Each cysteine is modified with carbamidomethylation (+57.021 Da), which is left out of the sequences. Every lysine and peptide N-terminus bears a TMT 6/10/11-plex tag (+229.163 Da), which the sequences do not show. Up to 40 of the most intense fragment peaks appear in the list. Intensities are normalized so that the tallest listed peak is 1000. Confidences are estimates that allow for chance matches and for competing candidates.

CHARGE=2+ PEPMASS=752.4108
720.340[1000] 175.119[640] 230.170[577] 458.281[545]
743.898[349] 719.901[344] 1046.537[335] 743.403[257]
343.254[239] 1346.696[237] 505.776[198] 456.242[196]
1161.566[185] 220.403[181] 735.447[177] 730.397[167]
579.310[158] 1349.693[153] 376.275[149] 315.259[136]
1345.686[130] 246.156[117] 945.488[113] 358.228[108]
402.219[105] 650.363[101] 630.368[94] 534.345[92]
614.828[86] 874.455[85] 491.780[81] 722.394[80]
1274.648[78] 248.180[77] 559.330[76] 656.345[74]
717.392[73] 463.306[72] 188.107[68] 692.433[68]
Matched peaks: 175.12 y1 | 650.36 y6 | 874.46 y8 | 945.49 y9 | 1046.54 y10 | 1161.57 y11 | 343.25 b1 | 458.28 b2 | 559.33 b3 | 630.37 b4 | 717.39 b5 | 456.24 b7 2+ | 505.78 b8 2+ | 579.31 b9 2+ | 614.83 b10 2+ | 656.35 b11-H2O 2+ | 315.26 a1 | 743.40 parent-H2O 2+ | 743.90 parent-NH3 2+ | 230.17 intact tag
Proposed peptide: LDTASHGVFATR, secure
Monoisotopic mass: 1502.8044 Da
Error: +1.7 ppm
Matched intensity: 56%
Backbone bonds with an ion: 11 of 11
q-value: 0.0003
Source protein: tRNA (N6-threonylcarbamoyladenosine(37)-N6)-methyltransferase TrmO (tsaA, A0A6P1ZCM4)
Taxon: Oceanidesulfovibrio marinus
Peptide ends: one end was not made by the enzyme

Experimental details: Species sampled: Oceanidesulfovibrio marinus. Proteins were cut into peptides with trypsin. Fragmentation: HCD; instrument: Q Exactive Plus.